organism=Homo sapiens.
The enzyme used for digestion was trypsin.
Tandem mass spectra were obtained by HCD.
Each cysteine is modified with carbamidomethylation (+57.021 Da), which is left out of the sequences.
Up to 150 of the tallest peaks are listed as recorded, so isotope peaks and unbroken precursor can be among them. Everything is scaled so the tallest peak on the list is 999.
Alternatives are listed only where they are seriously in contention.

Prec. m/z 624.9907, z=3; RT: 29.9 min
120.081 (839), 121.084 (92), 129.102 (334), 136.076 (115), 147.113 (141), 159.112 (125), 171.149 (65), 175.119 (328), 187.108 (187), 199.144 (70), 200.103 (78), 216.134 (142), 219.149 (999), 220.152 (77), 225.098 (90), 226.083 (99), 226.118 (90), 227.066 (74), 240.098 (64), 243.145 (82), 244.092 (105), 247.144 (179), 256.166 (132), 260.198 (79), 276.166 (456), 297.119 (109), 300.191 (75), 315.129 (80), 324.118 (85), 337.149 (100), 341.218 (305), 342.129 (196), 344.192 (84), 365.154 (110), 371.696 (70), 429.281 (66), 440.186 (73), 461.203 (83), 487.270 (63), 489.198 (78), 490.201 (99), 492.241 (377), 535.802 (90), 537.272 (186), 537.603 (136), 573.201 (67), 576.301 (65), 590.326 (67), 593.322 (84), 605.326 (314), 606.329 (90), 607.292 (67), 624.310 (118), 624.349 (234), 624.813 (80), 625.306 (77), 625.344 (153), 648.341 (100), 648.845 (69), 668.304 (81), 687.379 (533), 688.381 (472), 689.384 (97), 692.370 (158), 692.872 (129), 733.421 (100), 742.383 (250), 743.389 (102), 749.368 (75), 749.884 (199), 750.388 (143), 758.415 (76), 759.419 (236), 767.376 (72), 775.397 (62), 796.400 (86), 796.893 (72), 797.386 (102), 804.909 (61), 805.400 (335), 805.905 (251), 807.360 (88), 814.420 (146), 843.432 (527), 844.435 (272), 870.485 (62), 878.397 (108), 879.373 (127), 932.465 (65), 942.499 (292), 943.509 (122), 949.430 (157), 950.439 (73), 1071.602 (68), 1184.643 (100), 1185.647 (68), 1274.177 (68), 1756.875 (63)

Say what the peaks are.
imm(F)	120.081
imm(F) isotope	121.084
y1+	175.119
int AQ	200.103
a2+	219.149
a2+ isotope	220.152
int NK	243.145
int QD	244.092
b2+	247.144
y2+	276.166
int QDA	315.129
y6++	371.696
y4+	492.241
y9++	535.802
y5+	605.326
y5+ isotope	606.329
y11-NH3++	648.341
y11-NH3++ isotope	648.845
y12++	692.370
y12++ isotope	692.872
y6+	742.383
y6+ isotope	743.389
y13++	749.884
y13++ isotope	750.388
y14-H2O++	804.909
y14-NH3++	805.400
y14-NH3++ isotope	805.905
y7+	843.432
y7+ isotope	844.435
y8+	942.499
y8+ isotope	943.509
y10+	1184.643
y10+ isotope	1185.647

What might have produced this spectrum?
- FVQDAQNKVTHLSETR (99%)

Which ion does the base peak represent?
Peak m/z 219.149 -> a2+: the first 2 residues (FV), charge 1+, minus CO.

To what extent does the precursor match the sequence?
Since the calculated m/z is 624.9903, the error works out to +0.7 ppm.

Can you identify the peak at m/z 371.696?
The ion y6++ gives the peak at m/z 371.696; it corresponds to the last 6 residues (HLSETR), charge 2+.

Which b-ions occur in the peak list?
b2.